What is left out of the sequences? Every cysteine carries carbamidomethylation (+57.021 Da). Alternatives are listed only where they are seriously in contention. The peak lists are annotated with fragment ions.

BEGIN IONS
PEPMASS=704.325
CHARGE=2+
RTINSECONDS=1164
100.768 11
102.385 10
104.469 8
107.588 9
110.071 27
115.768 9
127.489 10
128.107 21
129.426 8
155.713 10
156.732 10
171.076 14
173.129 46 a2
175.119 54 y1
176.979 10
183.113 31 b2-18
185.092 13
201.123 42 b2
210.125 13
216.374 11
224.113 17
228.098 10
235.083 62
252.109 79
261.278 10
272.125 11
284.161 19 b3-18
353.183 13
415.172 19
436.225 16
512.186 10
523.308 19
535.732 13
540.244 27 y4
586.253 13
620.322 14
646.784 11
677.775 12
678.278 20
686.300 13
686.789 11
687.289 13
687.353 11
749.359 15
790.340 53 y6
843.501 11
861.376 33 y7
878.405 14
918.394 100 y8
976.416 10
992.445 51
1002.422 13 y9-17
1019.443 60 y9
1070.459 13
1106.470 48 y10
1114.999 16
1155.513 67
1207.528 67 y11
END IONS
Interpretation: VTTSTGASYSYDR (confidence 0.99)
Chemical formula: C59H90N16O24
Monoisotopic mass: 1406.6314 Da
Backbone bonds with an ion: 8 of 12
Probable co-eluting peptide: NHYNEEMSNLR/2 at m/z 703.81, with b2 252.109, b3 415.172, y5 620.322, y6 749.359, y7 878.405, y8 992.445, y9 1155.513

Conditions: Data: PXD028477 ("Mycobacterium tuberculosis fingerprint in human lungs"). The study's record names Homo sapiens and Mycobacterium tuberculosis H37Rv. Experimental condition: material: exhaled breath condensate; extract: total protein, trypsin digest. The proteins were cleaved with trypsin. MS/MS acquired on Q Exactive HF-X.